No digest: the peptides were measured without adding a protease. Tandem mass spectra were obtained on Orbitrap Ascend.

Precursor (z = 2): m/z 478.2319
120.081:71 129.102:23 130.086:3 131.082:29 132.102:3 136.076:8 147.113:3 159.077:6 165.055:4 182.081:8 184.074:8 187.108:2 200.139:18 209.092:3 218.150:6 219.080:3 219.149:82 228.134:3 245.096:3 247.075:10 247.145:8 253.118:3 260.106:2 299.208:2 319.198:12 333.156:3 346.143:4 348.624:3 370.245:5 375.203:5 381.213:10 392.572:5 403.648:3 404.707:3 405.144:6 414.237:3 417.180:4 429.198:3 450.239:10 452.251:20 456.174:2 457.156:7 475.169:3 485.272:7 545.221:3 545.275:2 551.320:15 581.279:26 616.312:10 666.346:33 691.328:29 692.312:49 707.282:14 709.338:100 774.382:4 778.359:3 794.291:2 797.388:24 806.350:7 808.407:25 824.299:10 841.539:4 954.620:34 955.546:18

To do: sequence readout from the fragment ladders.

Neutral precursor mass: 954.449 Da, from m/z 478.2319 at charge 2+.

y series, C-terminal residue first, counted from water plus a proton (19.018):
y1 182.081: +163.063 = Y
y2 253.118: +71.037 = A
y3 381.213: +128.095 = K
y4 452.251: +71.038 = A
y5 551.320: +99.069 = V
y6 666.346: +115.026 = D
y7 797.388: +131.042 = M
From the final y ion to the full peptide (MH+): 158.07 = possibly A + S, or G + T

b series, read from the N-terminus, starting from a proton (1.007):
b2 159.077: +158.070 = possibly A + S, or G + T
b4 405.144: +246.067 = possibly D + M
b 774.382: +369.238 = an unassigned stretch
Step from the last b ion to MH+ less water: 163.06 = Y

Together the steps give <gap 158.070>MDVAKAY, with each open stretch written as its mass.

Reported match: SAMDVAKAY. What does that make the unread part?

SA accounts for the 158.070 gap (calc. 158.069).
Its calculated mass is 954.448 Da, and the precursor gives 954.449.

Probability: 0.99
Ion assignments: 666.346 = y(6); 131.082 = a(2); 797.388 = y(7); 452.251 = y(4); 551.320 = y(5); 381.213 = y(3); 182.081 = y(1); 136.076 = imm. Y; 159.077 = b(2); 405.144 = b(4); 774.382 = b(8); 253.118 = y(2)
Apparently also in the isolation window: FVQMMTAK (2+), giving 147.113 = y(1); 218.150 = y(2); 247.145 = b(2); 319.198 = y(3); 375.203 = b(3); 450.239 = y(4); 581.279 = y(5); 709.338 = y(6); 808.407 = y(7)